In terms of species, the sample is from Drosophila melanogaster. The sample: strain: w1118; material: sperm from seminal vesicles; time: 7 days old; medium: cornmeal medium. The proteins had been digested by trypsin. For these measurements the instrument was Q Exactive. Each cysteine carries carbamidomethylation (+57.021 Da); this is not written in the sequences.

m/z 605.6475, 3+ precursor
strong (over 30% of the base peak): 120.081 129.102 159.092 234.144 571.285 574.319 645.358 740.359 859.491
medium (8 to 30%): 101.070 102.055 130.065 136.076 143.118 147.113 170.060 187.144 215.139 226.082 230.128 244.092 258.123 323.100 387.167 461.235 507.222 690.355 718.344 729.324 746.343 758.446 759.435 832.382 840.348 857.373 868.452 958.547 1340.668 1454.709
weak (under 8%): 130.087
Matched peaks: y1 (147.113), y4 (461.235), y5 (574.319), y6 (645.358), y7 (758.446), y8 (859.491), y9 (958.547), b2 (258.123), b3 (387.167), b6 (729.324), b7 (857.373), y1-18 (129.102), y1-17 (130.087), b7-17 (840.348), a2 (230.128), int(TL-28) (187.144), int(TL) (215.139), int(NE-18) (226.082), int(NE) (244.092), Q immonium (101.070), E immonium (102.055), W immonium (159.092)
Shortlist:
1. WAEIDNQVTLALNEAK	99%
PTMs: none
Molecular formula: C80H127N21O27
Calculated monoisotopic mass: 1813.9210 Da
Precursor mass error: -0.2 ppm
Intensity explained: 58%
Bond coverage: 10 of 15
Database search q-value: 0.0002
Source protein: Male fertility factor kl3 (kl-3, A8Y5B7)
Protein positions: 344-359
Measured neutral mass: 1813.921 Da
Another precursor seems to contribute: GLREDFNENSAQWKPFFDSK (4+), giving y2 (234.144), b5 (571.285), y6 (740.359), y7 (868.452), y11 (1340.668), y12 (1454.709)